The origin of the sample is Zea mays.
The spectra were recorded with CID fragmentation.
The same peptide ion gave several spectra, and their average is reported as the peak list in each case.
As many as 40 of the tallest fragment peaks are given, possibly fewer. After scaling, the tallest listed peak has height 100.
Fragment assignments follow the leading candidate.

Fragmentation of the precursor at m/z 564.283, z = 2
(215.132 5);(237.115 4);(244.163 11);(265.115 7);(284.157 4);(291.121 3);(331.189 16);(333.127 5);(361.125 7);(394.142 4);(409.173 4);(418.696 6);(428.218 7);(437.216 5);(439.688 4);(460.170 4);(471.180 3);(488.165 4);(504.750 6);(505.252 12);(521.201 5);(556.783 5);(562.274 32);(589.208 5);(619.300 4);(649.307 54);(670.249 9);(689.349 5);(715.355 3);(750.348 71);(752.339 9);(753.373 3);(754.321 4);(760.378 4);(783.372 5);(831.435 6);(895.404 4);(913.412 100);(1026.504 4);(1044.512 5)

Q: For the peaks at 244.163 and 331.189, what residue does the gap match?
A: Observed difference: 87.026. Matching residue: serine (S). Residue mass: 87.032.

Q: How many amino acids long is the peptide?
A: Residue count: 11.

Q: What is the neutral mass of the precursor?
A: It comes to 1126.551 Da, via (m/z − 1.00728) × 2.

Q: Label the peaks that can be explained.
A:
244.163	y2 +PK
331.189	y3 +S
505.252	y5 +SS
562.274	y6 +G
649.307	y7 +S
750.348	y8 +T
913.412	y9 +Y
1026.504	y10 +L
215.132	b2 +TL
895.404	y9-H2O
504.750	y10-H2O++
237.115	int. YT-CO
265.115	int. YT

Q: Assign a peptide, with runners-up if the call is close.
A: TLYTSGSSSPK
ID confidence: near certain
Not ruled out: none

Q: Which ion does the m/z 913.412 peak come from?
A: m/z 913.412: y9, the last 9 residues (YTSGSSSPK), charge 1+.

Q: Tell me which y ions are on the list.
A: y2, y3, y5, y6, y7, y8, y9 and y10.

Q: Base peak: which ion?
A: That's y9 at m/z 913.412, in other words the last 9 residues (YTSGSSSPK), charge 1+.

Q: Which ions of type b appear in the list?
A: b2.